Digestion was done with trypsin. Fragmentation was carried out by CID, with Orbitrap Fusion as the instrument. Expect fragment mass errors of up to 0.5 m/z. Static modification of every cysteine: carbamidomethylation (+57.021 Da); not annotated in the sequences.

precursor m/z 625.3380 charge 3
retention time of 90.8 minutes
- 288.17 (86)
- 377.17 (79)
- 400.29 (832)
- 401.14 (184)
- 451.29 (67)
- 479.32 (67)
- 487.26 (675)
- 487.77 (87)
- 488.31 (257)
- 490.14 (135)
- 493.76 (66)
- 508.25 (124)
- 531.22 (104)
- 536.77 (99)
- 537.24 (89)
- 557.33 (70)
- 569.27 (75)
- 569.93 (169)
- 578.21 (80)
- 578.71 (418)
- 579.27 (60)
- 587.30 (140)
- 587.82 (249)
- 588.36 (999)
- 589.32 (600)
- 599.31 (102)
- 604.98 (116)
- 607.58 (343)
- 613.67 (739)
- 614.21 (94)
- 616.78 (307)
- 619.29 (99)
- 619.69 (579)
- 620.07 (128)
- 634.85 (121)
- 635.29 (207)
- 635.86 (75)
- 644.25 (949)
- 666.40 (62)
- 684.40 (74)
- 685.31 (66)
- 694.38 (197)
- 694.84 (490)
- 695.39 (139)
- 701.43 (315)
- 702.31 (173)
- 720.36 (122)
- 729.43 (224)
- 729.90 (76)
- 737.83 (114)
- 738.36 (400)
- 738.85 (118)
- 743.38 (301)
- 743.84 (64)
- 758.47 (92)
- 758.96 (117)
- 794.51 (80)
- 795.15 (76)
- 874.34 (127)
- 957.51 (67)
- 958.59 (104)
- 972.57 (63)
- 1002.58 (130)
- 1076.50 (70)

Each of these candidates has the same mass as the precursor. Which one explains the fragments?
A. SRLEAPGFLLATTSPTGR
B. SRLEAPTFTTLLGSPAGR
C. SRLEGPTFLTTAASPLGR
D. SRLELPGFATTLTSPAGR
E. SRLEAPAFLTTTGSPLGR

D, namely SRLELPGFATTLTSPAGR.

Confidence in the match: 99%
Marked peaks: b7(2+) 377.17, y4 400.29, y4 isotope 401.14, y5 487.26, y10(2+) 487.77, b10(2+) 536.77, b11(2+) 587.30, y6 588.36, b5 599.31, p-H2O(3+) 619.69, b12-H2O(2+) 634.85, b12(2+) 644.25, y7-NH3 684.40, b13(2+) 694.38, y7 701.43, y7 isotope 702.31, b14(2+) 738.36, y10-NH3 957.51